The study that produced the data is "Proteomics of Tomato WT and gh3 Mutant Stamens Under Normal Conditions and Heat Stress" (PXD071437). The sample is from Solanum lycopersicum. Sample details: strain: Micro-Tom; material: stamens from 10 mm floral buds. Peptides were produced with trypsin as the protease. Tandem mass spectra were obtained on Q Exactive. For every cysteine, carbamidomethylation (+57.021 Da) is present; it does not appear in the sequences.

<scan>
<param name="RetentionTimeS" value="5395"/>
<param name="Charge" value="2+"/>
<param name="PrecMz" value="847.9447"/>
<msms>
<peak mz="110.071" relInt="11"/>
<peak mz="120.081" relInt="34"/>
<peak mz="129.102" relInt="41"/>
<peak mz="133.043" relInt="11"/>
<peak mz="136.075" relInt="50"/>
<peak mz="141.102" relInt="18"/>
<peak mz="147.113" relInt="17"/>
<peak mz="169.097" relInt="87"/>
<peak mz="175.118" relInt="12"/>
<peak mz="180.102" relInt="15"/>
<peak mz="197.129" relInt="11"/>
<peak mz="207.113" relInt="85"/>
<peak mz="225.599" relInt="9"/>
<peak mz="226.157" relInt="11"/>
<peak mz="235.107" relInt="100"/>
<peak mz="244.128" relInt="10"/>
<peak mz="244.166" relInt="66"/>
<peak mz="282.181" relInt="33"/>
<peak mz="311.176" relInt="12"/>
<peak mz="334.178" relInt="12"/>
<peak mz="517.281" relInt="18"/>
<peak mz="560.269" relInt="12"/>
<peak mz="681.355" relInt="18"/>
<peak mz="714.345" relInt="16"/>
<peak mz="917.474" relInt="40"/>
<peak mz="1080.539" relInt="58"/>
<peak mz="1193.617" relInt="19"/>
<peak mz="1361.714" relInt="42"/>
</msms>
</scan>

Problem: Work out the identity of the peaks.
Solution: {"147.113": "y(1) +K", "244.166": "y(2) +P", "517.281": "y(4) +CI", "917.474": "y(8)", "1080.539": "y(9) +Y", "1193.617": "y(10) +I", "1361.714": "y(12) +PA", "681.355": "y(12)++", "235.107": "b(2) +SF", "334.178": "b(3) +V", "129.102": "y(1)-H2O", "207.113": "a(2)", "141.102": "internal PA-CO", "169.097": "internal PA", "197.129": "internal VP", "282.181": "internal PAI", "560.269": "internal PAIYD", "120.081": "imm. F", "133.043": "imm. C(cam)", "136.075": "imm. Y"}

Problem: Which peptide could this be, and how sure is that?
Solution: SFVPAIYDATICIPK (almost certain)

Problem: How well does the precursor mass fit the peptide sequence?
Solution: Calculation gives m/z 847.9447, hence an error of 0.0 ppm.